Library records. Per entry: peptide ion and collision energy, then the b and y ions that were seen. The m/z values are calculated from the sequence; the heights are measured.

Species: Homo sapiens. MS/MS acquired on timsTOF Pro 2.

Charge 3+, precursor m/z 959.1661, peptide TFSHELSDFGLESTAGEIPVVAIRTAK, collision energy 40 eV
473.21 85.1 b4
475.30 33.3 y4
477.81 76.2 y9++
602.26 54.2 b5
627.38 100.0 y12++
659.42 30.3 y6
682.31 44.7 b12++
713.42 78.6 y14++
715.34 48.8 b6
758.49 36.3 y7
776.35 48.2 b14++
904.90 88.1 b17++
906.51 38.7 y18++
917.40 56.0 b8
954.61 89.3 y9
961.44 33.3 b18++
980.05 35.7 y19++
1037.56 32.7 y20++
1064.47 24.4 b9
1067.69 40.5 y10
1081.08 44.0 y21++
1202.14 68.5 y23++
1234.57 14.3 b11
1253.76 31.0 y12
1279.15 48.8 b24++
1324.79 5.4 y13
1365.19 30.3 b26++
1551.70 40.5 b14

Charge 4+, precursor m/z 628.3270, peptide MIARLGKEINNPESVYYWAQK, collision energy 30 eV
245.13 38.3 b2
275.17 23.4 y2
346.21 31.7 y3
348.18 32.0 y5++
429.71 39.1 y6++
472.27 30.6 b4
532.29 100.0 y4
563.82 32.5 b10++
585.35 18.2 b5
620.85 82.1 b11++
635.81 44.6 y10++
642.38 13.5 b6
669.37 34.4 b12++
695.35 40.8 y5
733.89 43.3 b13++
777.41 36.4 b14++
806.39 33.9 y13++
826.94 63.1 b15++
858.41 14.3 y6
899.51 17.4 b8
908.47 33.6 b16++
957.48 14.6 y7
990.01 43.8 b17++
1044.51 21.8 y8
1173.56 18.7 y9

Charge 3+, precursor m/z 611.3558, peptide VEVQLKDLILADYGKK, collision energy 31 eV
229.12 15.8 b2
332.23 13.0 y3
397.72 57.2 y7++
406.73 20.1 b7++
456.25 20.7 b4
495.29 18.9 y4
569.33 23.9 b5
610.32 44.6 y5
632.37 16.2 y11++
669.39 18.5 b12++
681.36 100.0 y6
688.91 23.4 y12++
697.42 3.4 b6
752.94 23.6 y13++
779.43 14.0 b14++
794.44 57.7 y7
802.47 41.6 y14++
812.45 16.2 b7
843.48 17.3 b15++
867.00 13.3 y15++
907.52 24.5 y8
925.54 33.3 b8
1020.61 10.4 y9
1038.62 18.3 b9
1135.64 10.6 y10
1151.70 11.2 b10
1263.73 4.5 y11

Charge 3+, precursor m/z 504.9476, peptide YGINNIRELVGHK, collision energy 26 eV
284.17 11.4 y2
334.18 3.7 b3
341.19 10.6 y3
419.75 5.6 y7++
440.26 4.0 y4
476.29 8.3 y8++
480.75 7.3 b8++
533.31 10.6 y9++
537.29 4.5 b9++
553.35 5.8 y5
562.26 6.0 b5
586.82 6.5 b10++
590.33 38.0 y10++
646.88 28.7 y11++
675.35 5.4 b6
675.39 100.0 y12++
682.39 5.3 y6
683.86 6.9 b12++
838.49 4.5 y7
951.57 6.2 y8
960.49 4.4 b8
1065.62 5.7 y9
1073.57 2.7 b9
1172.64 3.7 b10
1229.66 1.6 b11

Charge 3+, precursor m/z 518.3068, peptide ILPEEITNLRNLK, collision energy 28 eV
486.30 52.4 y8++
530.34 71.9 y4
550.82 48.9 y9++
615.35 38.5 y10++
643.42 26.4 y5
663.87 100.0 y11++
720.41 58.0 y12++
757.47 36.8 y6
858.52 34.6 y7
1100.64 29.4 y9

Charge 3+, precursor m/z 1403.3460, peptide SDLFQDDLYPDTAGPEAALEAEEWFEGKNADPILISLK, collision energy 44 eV
347.23 81.9 y3
591.28 93.3 b5
783.53 20.0 y7
821.33 59.0 b7
934.42 76.2 b8
1097.48 75.2 b9
1194.53 47.6 b10
1364.20 52.4 y25++
1399.72 77.1 y26++
1556.28 100.0 y29++
1637.81 79.1 y30++